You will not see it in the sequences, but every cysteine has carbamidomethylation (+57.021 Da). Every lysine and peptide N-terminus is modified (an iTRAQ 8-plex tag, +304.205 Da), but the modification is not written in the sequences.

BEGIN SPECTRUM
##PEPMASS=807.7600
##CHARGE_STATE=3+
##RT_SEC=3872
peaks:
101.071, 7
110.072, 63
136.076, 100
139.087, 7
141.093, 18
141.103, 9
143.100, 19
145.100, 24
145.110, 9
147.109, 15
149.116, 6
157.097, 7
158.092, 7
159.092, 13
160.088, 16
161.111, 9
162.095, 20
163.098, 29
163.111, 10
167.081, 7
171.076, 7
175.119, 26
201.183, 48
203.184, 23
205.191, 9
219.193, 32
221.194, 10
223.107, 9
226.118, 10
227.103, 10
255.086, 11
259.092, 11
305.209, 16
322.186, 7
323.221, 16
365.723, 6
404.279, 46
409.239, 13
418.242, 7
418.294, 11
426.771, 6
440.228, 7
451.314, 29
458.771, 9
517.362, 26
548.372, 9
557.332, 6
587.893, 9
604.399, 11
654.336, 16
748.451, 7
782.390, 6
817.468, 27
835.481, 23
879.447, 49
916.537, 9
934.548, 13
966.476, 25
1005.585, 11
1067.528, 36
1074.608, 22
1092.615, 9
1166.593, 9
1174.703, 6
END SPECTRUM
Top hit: VISSGSVASYVTSPQGFQFR, near certain
Calculated monoisotopic mass: 2420.2643 Da | Precursor mass error: -2.5 ppm | Matched intensity: 46% | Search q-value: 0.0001 | Organism: Homo sapiens
Peak annotations: 101.071: immonium Q | 136.076: immonium Y | 158.092: y1-NH3 | 175.119: y1 | 226.118: internal-PQ | 322.186: y2 | 404.279: b1 | 440.228: y7(2+) | 517.362: b2 | 604.399: b3 | 654.336: y5 | 748.451: b5 | 782.390: y6 | 817.468: b6-H2O | 835.481: b6 | 879.447: y7 | 916.537: b7-H2O | 934.548: b7 | 966.476: y8 | 1005.585: b8 | 1067.528: y9 | 1074.608: b9-H2O | 1092.615: b9 | 1166.593: y10

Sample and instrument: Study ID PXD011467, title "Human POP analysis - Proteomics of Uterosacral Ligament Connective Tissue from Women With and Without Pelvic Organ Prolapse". The sample is from Homo sapiens. Sample details: material: uterosacral ligament connective tissue. Digestion enzyme: trypsin. The instrument used was Q Exactive.